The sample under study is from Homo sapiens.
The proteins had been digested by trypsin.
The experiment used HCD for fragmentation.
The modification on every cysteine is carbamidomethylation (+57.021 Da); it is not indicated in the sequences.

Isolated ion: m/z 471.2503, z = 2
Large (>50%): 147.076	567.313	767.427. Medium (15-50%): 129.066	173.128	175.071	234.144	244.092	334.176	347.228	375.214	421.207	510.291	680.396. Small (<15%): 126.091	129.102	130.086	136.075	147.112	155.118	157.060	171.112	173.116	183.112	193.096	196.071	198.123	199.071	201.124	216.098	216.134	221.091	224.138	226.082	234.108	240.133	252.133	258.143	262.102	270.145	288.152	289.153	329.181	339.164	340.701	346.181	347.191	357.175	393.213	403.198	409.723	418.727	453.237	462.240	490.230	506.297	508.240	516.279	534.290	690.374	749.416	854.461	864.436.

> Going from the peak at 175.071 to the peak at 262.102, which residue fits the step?
The distance between the peaks is 87.031, which fits the residue mass of serine (S), 87.032.

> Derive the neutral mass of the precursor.
940.486 Da; that is (m/z − 1.00728) times 2.

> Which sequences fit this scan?
SSSLGYISK
Match confidence: 0.99
Next best: none close

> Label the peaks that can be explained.
129.102 is y1-H2O | 130.086 is y1-NH3 | 136.075 is immonium Y | 147.076 is a2 | 147.112 is y1 | 157.060 is b2-H2O | 171.112 is internal-LG | 173.128 is internal-SL-CO | 175.071 is b2 | 183.112 is internal-SL-H2O | 193.096 is internal-GY-CO | 201.124 is internal-SL | 216.134 is y2-H2O | 221.091 is internal-GY | 234.108 is a3 | 234.144 is y2 | 240.133 is internal-SLG-H2O | 244.092 is b3-H2O | 258.143 is internal-SLG | 262.102 is b3 | 334.176 is internal-LGY | 340.701 is y6++ | 347.228 is y3 | 357.175 is b4-H2O | 375.214 is y7-H2O++ | 418.727 is y8-H2O++ | 421.207 is internal-SLGY | 462.240 is precursor-H2O++ | 510.291 is y4 | 567.313 is y5 | 680.396 is y6 | 749.416 is y7-H2O | 767.427 is y7 | 854.461 is y8